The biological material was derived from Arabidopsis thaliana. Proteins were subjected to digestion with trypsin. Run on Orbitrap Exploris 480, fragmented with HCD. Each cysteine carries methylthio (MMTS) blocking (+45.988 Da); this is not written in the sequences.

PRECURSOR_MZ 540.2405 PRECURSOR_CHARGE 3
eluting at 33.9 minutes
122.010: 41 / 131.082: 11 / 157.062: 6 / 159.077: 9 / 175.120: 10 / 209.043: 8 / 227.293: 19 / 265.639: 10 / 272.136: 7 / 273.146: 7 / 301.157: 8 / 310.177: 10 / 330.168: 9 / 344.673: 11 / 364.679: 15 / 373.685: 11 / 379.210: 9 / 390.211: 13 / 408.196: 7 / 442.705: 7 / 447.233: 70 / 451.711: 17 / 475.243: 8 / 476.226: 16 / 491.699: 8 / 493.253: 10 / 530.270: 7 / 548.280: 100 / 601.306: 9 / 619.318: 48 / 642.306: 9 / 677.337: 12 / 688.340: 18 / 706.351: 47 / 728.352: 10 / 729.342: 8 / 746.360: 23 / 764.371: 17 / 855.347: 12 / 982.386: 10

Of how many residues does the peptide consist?
Its length is 16 residues.

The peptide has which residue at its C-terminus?
It is arginine (R).

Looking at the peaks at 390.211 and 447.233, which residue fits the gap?
Peak-to-peak difference 57.022; matches glycine (G), residue mass 57.021.

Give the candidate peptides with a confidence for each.
* QLHGGPSSCSATGTNR (99%)

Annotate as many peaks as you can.
y5 = 548.280, y4 = 447.233, y6 = 619.318, y7 = 706.351, b8-H2O = 746.360, y7-H2O = 688.340, b8 = 764.371, b5-NH3 = 476.226, y3 = 390.211, y8 = 855.347, b7 = 677.337, internal-SA-CO = 131.082, b8-H2O 2+ = 373.685, y7-H2O 2+ = 344.673, y1 = 175.120, b10-H2O = 982.386, y5-H2O 2+ = 265.639, b5 = 493.253, y6-H2O = 601.306, b3 = 379.210, internal-SA = 159.077, b7-H2O 2+ = 330.168, y6-H2O 2+ = 301.157, b10-H2O 2+ = 491.699, b5-H2O = 475.243, y2-NH3 = 272.136, y5-H2O = 530.270